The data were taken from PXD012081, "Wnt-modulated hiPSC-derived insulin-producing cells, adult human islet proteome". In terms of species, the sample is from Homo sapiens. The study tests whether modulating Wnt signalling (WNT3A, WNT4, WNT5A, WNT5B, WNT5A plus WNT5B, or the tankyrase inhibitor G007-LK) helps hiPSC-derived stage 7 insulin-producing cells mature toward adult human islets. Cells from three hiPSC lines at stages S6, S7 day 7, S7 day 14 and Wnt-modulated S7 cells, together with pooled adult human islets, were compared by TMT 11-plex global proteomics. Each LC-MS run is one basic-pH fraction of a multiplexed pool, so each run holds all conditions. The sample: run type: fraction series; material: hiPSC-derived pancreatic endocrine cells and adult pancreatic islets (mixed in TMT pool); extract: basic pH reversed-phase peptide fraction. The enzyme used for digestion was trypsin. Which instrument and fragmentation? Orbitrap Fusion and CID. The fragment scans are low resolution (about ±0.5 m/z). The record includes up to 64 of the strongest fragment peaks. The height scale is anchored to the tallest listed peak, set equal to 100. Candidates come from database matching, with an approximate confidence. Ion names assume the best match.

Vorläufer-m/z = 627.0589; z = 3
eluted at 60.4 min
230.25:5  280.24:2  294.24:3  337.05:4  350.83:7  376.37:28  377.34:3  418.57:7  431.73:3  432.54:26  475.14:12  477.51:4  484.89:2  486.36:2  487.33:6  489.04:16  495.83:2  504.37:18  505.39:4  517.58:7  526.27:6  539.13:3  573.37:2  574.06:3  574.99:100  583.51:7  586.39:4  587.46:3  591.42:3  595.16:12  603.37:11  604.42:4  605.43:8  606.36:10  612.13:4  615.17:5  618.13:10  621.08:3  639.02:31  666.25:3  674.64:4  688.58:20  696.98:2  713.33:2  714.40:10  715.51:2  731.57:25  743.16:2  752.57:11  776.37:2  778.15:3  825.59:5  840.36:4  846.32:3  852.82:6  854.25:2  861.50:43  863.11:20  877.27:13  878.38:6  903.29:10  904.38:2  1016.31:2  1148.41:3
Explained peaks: 376.37 y1, 504.37 y2, 603.37 y3, 731.57 y4, 903.29 y6, 432.54 b3++, 489.04 b4++, 517.58 b5++, 574.99 b6++, 639.02 b7++, 688.58 b8++, 752.57 b9++, 486.36 y2-H2O, 487.33 y2-NH3, 586.39 y3-NH3, 714.40 y4-NH3, 377.34 y1 isotope, 505.39 y2 isotope, 604.42 y3 isotope, 715.51 y4-NH3 isotope, 904.38 y6 isotope
Match: [TMT6plex]-K[TMT6plex]IYIGDQVQK[TMT6plex] (prob. 99%)
Molecular formula: C78[13C]12H150N17[15N]3O22 | Calculated mass: 1878.1547 Da | Precursor error: +0.1 ppm | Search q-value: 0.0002 | Protein: Exportin-7 (XPO7, Q9UIA9) | Observed mass: 1878.155 Da